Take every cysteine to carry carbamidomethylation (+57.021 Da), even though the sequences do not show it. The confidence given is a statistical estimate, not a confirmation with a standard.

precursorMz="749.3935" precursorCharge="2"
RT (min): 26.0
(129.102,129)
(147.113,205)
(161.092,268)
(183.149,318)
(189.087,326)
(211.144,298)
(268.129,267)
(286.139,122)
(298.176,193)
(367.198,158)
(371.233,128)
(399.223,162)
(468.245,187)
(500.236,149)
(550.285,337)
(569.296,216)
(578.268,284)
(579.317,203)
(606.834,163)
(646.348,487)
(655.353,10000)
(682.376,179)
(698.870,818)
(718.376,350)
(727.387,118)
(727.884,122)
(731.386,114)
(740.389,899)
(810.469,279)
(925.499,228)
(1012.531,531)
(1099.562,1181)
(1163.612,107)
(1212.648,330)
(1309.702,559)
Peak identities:
ion	m/z
y12++	655.353
y10	1099.562
p-H2O++	740.389
y13++	698.870
y12	1309.702
y9	1012.531
y12-H2O++	646.348
y10++	550.285
y11	1212.648
b2	189.087
internal PL-CO	183.149
internal PL	211.144
y7	810.469
a2	161.092
b3-H2O	268.129
y8	925.499
y5	569.296
y1	147.113
internal SPL	298.176
y4	468.245
y6	682.376
b4	399.223
y3	367.198
internal PLSSD	500.236
y1-H2O	129.102
b3	286.139
Match: TSPLSSDKITTGYK (secure)
Modified residues: none; Elemental formula: C65H108N16O24; Calculated monoisotopic mass: 1496.7722 Da; Mass error: +0.1 ppm; Matched intensity: 92%; Residues whose order the peaks leave open: G12-Y13

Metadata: Fragmentation used: HCD. Source: synthetic peptides.